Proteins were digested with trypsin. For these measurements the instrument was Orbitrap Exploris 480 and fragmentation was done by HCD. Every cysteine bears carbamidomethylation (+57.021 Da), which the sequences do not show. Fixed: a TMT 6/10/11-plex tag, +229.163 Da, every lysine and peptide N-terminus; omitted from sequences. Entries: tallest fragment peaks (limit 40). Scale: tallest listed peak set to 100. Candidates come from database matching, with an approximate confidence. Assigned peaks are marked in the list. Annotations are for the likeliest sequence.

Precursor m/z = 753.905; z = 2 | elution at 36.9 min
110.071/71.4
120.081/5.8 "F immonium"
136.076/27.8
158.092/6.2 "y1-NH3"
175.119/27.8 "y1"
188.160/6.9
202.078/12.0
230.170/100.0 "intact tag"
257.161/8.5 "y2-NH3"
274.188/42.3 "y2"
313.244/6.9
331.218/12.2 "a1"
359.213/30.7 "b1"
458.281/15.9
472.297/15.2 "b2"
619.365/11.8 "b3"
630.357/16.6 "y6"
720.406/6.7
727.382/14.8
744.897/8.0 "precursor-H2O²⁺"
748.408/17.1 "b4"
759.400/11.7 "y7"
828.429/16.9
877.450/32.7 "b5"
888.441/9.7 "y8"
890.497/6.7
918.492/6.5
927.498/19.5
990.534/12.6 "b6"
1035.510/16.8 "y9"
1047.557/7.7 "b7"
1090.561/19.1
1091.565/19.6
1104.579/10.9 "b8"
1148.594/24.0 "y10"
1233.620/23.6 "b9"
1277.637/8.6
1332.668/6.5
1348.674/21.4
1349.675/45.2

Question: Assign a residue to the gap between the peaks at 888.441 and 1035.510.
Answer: The residue matching the gap of 147.069 is phenylalanine (F), residue mass 147.068.

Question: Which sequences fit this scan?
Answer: ELFEELGGEVR
Confidence in the match: 0.99
Could also be: none close

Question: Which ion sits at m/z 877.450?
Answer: mz=877.450; ion=b5; description=the first 5 residues (ELFEE), charge 1+

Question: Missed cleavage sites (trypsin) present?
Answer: None.